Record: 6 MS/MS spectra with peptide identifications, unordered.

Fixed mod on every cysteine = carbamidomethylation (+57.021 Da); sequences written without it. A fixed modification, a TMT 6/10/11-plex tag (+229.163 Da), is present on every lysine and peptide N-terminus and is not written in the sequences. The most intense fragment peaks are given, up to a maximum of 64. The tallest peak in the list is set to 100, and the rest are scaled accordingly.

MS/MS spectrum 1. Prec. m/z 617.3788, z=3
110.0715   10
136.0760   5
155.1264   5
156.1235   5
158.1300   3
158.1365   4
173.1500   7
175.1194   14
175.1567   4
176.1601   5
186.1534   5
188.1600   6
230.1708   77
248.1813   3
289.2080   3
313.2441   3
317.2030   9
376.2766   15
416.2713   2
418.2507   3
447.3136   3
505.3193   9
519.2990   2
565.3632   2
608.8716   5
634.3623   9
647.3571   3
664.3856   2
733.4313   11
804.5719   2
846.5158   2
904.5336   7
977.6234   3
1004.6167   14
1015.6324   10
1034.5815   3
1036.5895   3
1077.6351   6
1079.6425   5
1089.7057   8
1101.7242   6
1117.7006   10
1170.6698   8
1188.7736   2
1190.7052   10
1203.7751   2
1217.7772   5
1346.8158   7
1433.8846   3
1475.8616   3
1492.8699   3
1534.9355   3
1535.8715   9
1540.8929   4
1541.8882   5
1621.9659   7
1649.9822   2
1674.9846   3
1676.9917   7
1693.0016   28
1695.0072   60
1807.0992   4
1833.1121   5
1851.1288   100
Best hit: STTQKIVEEK
Confidence: near certain
Calculated mass: 1849.1129 Da
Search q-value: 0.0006
Neutral mass: 1849.115 Da
Ion assignments: tag ion (230.17) | a1 (289.21) | b1 (317.20) | y1 (376.28) | b2 (418.25) | y2 (505.32) | b3 (519.30) | y3 (634.36) | b4 (647.36) | y4 (733.43) | y5 (846.52) | b5 (1004.62) | a6 (1089.71) | b6 (1117.70) | y6 (1203.78)

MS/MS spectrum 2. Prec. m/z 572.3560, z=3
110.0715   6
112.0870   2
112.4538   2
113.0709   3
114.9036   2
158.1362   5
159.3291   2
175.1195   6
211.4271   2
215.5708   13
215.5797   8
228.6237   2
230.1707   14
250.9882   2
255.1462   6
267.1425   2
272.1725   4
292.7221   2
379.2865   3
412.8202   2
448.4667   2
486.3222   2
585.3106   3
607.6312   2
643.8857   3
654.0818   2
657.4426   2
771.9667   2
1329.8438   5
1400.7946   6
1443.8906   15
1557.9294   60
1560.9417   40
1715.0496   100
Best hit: KKEGAAGNPR
Confidence: very likely
Calculated mass: 1714.0458 Da
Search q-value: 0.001
Neutral mass: 1714.046 Da
Ion assignments: imm R-NH3 (112.09) | y1 (175.12) | tag ion (230.17) | y2-NH3 (255.15) | y2 (272.17) | y6 (585.31) | b7 (1329.84) | b8 (1443.89) | parent (1715.05)

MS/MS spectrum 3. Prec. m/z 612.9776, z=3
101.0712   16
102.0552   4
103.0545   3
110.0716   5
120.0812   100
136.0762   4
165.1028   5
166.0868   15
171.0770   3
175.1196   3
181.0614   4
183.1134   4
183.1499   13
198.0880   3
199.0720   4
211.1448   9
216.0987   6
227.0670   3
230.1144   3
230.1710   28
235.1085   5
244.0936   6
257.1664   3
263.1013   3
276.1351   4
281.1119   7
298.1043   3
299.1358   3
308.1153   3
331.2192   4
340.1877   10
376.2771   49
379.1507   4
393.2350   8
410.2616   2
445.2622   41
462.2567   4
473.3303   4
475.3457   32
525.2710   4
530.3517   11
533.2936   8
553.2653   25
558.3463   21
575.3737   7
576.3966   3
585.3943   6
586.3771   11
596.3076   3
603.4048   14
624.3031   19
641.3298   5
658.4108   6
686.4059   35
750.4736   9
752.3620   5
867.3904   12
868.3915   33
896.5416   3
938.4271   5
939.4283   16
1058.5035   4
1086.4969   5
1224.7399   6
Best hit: TNLQPLESTQSQDF
Confidence: near certain
Calculated mass: 1835.9104 Da
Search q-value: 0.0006
Neutral mass: 1835.911 Da
Ion assignments: imm Q (101.07) | imm E (102.06) | imm F (120.08) | y1 (166.09) | tag ion (230.17) | y2-H2O (263.10) | y2 (281.11) | b1 (331.22) | internal-PLE (340.19) | b2 (445.26) | a3 (530.35) | b3 (558.35) | a4 (658.41) | b4 (686.41) | b6 (896.54)

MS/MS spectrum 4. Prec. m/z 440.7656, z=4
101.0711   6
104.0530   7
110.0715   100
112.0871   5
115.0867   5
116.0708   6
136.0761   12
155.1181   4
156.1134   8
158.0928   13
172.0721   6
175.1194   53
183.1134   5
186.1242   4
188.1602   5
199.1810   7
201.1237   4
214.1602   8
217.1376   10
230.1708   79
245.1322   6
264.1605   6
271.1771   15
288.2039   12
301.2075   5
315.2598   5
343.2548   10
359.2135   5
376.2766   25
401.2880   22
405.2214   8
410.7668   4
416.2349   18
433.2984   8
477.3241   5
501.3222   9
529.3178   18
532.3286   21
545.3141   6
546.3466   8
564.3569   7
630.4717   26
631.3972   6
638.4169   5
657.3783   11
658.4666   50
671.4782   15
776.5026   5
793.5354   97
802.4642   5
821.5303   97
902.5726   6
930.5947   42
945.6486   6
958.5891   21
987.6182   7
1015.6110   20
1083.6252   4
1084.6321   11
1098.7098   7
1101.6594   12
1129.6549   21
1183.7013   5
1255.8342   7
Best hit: AKYHGNVMLLR
Confidence: near certain
Calculated mass: 1759.0333 Da
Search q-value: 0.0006
Neutral mass: 1759.033 Da
Ion assignments: imm M (104.05) | imm H (110.07) | imm R-NH3 (112.09) | imm Y (136.08) | y1-NH3 (158.09) | internal-GN (172.07) | y1 (175.12) | internal-ML-CO (217.14) | tag ion (230.17) | internal-ML (245.13) | y2-NH3 (271.18) | y2 (288.20) | b1 (301.21) | y3 (401.29) | b10+++ (529.32) | y4 (532.33) | a2 (630.47) | y5 (631.40) | b2 (658.47) | a3 (793.54) | y7 (802.46) | b3 (821.53) | a4 (930.59) | b4 (958.59) | a5 (987.62) | b5 (1015.61) | a6 (1101.66) | b6 (1129.65)

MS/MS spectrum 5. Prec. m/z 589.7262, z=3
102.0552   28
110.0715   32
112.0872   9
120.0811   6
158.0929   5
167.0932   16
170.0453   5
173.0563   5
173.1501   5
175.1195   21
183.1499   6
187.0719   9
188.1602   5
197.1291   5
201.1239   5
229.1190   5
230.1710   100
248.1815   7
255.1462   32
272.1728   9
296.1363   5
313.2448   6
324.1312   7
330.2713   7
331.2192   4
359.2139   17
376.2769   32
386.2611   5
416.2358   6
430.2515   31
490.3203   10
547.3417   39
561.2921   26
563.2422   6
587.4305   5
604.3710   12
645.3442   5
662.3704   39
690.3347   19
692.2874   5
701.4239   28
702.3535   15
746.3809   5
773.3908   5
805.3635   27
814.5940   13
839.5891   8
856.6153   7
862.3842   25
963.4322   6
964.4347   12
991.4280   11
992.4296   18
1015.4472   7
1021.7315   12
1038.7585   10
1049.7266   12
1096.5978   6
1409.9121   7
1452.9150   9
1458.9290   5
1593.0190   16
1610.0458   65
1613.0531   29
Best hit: KIRPLPPMK
Confidence: very likely
Calculated mass: 1766.1573 Da
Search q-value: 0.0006
Neutral mass: 1766.157 Da
Ion assignments: imm R-NH3 (112.09) | tag ion (230.17) | y1 (376.28) | b1 (587.43) | y3 (604.37) | y4 (701.42) | b3-NH3 (839.59) | b3 (856.62) | b5-NH3 (1049.73)

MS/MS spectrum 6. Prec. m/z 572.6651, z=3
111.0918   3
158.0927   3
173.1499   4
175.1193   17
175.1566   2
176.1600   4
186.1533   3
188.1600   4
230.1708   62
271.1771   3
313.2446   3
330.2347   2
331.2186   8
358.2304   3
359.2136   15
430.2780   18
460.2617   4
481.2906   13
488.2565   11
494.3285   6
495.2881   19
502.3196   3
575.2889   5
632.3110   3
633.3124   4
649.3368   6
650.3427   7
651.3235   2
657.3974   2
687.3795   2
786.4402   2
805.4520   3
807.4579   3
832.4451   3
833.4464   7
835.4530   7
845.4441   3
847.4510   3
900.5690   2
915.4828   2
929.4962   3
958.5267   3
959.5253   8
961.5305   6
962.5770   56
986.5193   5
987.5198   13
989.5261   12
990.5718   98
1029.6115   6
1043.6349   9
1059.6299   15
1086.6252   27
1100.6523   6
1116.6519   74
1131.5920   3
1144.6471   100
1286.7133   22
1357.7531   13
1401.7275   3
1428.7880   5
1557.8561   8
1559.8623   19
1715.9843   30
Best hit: QGKQEAADAALR
Confidence: very likely
Calculated mass: 1714.9732 Da
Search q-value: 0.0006
Neutral mass: 1714.973 Da
Ion assignments: y1-NH3 (158.09) | y1 (175.12) | tag ion (230.17) | y2-NH3 (271.18) | a1 (330.23) | b1 (358.23) | y4 (430.28) | y7 (687.38) | b4 (900.57) | b5 (1029.61) | b6 (1100.65) | b8 (1286.71) | b9 (1357.75) | b10 (1428.79) | parent (1715.98)

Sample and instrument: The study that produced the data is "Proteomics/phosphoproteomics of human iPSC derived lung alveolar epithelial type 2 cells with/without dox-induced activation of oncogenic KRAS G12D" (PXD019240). The specimen is from Homo sapiens. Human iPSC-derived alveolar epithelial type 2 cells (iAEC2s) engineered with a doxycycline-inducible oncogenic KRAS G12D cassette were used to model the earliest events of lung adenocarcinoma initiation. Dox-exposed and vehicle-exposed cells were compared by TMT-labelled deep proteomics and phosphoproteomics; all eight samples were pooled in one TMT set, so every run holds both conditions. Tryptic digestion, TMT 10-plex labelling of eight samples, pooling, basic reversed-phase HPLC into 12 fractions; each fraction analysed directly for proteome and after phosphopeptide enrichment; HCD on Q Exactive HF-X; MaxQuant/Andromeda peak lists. Enzyme: trypsin. The mass spectrometer was Q Exactive HF-X. Multiply charged fragments may be listed at their singly charged m/z, since the data were charge-deconvoluted.